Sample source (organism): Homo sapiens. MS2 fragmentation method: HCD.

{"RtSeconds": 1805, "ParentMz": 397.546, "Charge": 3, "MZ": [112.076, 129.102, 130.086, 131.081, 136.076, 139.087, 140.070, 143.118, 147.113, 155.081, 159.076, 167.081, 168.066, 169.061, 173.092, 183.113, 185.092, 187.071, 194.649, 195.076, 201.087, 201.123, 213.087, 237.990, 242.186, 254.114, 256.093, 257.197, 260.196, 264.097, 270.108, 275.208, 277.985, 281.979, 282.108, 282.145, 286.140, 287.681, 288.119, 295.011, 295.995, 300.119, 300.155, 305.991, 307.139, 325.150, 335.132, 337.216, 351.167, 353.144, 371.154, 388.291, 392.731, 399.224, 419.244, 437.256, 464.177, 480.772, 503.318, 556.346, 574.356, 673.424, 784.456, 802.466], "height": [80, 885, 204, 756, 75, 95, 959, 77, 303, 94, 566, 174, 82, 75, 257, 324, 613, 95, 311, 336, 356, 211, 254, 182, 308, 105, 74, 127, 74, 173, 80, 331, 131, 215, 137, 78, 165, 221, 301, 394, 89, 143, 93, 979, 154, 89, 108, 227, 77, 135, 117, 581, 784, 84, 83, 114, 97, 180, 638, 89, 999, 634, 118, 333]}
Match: ETSAEVADLKK
Match confidence: very high, 99%
Chemical formula: C50H87N13O20; Monoisotopic mass: 1189.6190 Da; Intensity explained: 49%; Order not fixed by the main ion series: E1-T2
Peak identities:
129.10 y(1)-H2O
130.09 y(1)-NH3
147.11 y(1)
194.65 y(3)²⁺
213.09 b(2)-H2O
257.20 y(2)-H2O
270.11 internal SAE-H2O
275.21 y(2)
282.15 internal AEV-H2O
286.14 internal VAD
287.68 y(5)²⁺
288.12 internal SAE
300.12 b(3)-H2O
300.16 internal AEV
337.22 y(6)²⁺
371.15 b(4)-H2O
388.29 y(3)
392.73 y(7)-H2O²⁺
399.22 internal VADL
437.26 y(8)²⁺
480.77 y(9)²⁺
503.32 y(4)
556.35 y(5)-H2O
574.36 y(5)
673.42 y(6)
784.46 y(7)-H2O
802.47 y(7)